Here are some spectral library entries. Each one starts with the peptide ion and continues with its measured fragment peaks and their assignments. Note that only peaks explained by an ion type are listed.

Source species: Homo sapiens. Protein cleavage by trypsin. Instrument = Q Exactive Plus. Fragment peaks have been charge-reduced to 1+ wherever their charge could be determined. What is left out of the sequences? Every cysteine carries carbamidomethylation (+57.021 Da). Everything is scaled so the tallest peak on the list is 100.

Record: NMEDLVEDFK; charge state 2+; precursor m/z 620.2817
86.097	100	immonium L/I
120.081	79	immonium F
129.102	38	y1-H2O+
130.086	16	y1-NH3+
147.112	57	y1+
294.179	89	y2+
409.207	26	y3+
538.247	16	y4+
637.320	39	y5+
865.429	17	y7+
Chance of being right: 0.99